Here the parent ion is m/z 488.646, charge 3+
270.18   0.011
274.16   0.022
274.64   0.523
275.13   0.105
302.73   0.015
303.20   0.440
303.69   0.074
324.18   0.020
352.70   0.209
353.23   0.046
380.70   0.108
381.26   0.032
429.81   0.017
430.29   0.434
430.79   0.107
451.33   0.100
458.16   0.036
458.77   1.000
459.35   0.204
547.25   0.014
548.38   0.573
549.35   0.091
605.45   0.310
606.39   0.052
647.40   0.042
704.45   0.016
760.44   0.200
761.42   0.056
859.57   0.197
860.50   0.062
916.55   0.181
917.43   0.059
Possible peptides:
- (tmtpro)-VGWIVGPK(tmtpro) | 0.99
Formula: C58[13C]14H116N12[15N]4O15; Calculated mass: 1462.9157 Da; Explained intensity: 87%; Bonds covered: 5 of 7; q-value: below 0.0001; Residues the ladder does not order: V1-W3
Fragment annotation: 274.64 [y2^2] | 303.20 [y3^2] | 352.70 [y4^2] | 380.70 [b4^2] | 430.29 [b5^2] | 451.33 [y1] | 458.77 [b6^2] | 548.38 [y2] | 549.35 [y2 iso1] | 605.45 [y3] | 606.39 [y3 iso1] | 647.40 [b3] | 704.45 [y4] | 760.44 [b4] | 761.42 [b4 iso1] | 859.57 [b5] | 860.50 [b5 iso1] | 916.55 [b6] | 917.43 [b6 iso1]

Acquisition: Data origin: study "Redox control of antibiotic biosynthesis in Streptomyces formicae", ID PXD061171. Sample species: Streptomyces formicae. Sample conditions: material: whole-cell biomass; medium: SFM agar; time: 5 days growth. The digestion used trypsin. The spectra come from Orbitrap Eclipse, and fragmentation was by CID. MS2 resolution: low (0.5 m/z tolerance).